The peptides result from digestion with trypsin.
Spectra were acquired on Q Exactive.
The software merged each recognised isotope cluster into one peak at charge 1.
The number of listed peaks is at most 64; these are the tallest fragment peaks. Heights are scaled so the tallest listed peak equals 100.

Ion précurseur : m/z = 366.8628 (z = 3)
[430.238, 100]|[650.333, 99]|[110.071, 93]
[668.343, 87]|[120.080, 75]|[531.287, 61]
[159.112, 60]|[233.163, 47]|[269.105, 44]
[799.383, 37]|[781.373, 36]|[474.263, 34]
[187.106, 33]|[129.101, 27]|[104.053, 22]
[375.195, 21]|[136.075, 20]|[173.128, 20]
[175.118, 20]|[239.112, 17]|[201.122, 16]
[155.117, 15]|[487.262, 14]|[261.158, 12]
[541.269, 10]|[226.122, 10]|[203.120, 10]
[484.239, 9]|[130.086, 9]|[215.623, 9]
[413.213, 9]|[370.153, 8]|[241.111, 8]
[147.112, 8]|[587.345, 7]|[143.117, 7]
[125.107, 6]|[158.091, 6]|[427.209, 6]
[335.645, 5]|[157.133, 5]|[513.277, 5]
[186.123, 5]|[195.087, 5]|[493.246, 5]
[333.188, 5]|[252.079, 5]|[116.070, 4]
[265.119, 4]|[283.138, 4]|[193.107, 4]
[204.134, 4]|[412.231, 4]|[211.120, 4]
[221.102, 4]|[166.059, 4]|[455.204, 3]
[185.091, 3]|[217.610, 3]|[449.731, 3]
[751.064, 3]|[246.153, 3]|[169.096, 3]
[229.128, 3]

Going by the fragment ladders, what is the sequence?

In neutral form, the 3+ precursor at m/z 366.8628 has a mass of 1097.567 Da.

y ions, from the C-terminus, starting at water plus a proton (19.018):
y1 175.118: +156.100 = R
y2 246.153: +71.035 = A
y3 333.188: +87.035 = S
y4 430.238: +97.050 = P
y5 531.287: +101.049 = T
y6 668.343: +137.056 = H
y7 799.383: +131.040 = M
From: last y ion; to: whole peptide (MH+); difference: 299.19 = a gap of unknown composition

Partial sequence: (299.19 Da)MHTPSAR.

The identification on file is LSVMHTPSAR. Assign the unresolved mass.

LSV accounts for the 299.19 gap (calc. 299.185).
Total: 1097.565 Da calculated, 1097.567 Da from the precursor.

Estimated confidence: confident
Peak identities:
104.053  immonium M
110.071  immonium H
158.091  y1-17
159.112  internal SV-28
169.096  internal SV-18
173.128  a2
175.118  y1
185.091  internal PS
187.106  internal SV
201.122  b2
211.120  internal HT-28
215.623  y4^2+
221.102  internal HT-18
229.128  y2-17
239.112  internal HT
241.111  internal MH-28
246.153  y2
269.105  internal MH
333.188  y3
370.153  internal MHT
412.231  y4-18
413.213  y4-17
427.209  b8^2+
430.238  y4
449.731  y8^2+
455.204  internal SVMH
484.239  y9-18^2+
493.246  y9^2+
513.277  y5-18
531.287  y5
650.333  y6-18
668.343  y6
781.373  y7-18
799.383  y7